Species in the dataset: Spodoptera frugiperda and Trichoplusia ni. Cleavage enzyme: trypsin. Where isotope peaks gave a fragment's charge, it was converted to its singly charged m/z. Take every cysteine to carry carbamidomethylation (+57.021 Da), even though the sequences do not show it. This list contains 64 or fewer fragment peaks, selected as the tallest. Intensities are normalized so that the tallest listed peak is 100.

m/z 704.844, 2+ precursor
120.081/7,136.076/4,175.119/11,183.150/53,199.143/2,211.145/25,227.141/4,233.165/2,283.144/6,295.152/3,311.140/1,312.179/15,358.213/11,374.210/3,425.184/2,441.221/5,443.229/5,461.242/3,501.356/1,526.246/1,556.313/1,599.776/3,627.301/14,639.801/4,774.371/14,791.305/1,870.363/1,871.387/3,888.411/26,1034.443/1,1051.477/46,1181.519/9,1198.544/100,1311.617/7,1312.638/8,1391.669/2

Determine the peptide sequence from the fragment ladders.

Neutral precursor mass: 1407.673 Da, from m/z 704.844 at charge 2+.

y ions read from the C-terminal end; the starting point is water plus a proton (19.018):
y1 175.119: +156.101 = R
y2 312.179: +137.060 = H
y3 441.221: +129.042 = E
y4 627.301: +186.080 = W
y5 774.371: +147.070 = F
y6 888.411: +114.040 = N
y7 1051.477: +163.066 = Y
y8 1198.544: +147.067 = F
How far from the last y ion to MH+? 210.14 = a gap that may be L/I + P (this step gives no order)

b ions read from the N-terminal end; the starting point is a proton (1.007):
b2 211.145: +210.138 = a gap that may be L/I + P (this step gives no order)
b3 358.213: +147.068 = F

From these steps alone: [gap 210.138]FYNFWEHR.

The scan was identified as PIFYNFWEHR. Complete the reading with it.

PI accounts for the 210.138 gap (calc. 210.137).
The peptide's calculated mass is 1407.672 Da.

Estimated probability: 99%
Peak assignments: 175.119 is y1, 312.179 is y2, 441.221 is y3, 627.301 is y4, 774.371 is y5, 888.411 is y6, 1051.477 is y7, 526.246 is y7 2+, 1198.544 is y8, 599.776 is y8 2+, 211.145 is b2, 358.213 is b3, 295.152 is y2-NH3, 871.387 is y6-NH3, 1034.443 is y7-NH3, 1181.519 is y8-NH3, 183.150 is a2, 283.144 is FY-CO internal, 311.140 is FY internal, 425.184 is FYN internal, 120.081 is Imm-F, 136.076 is Imm-Y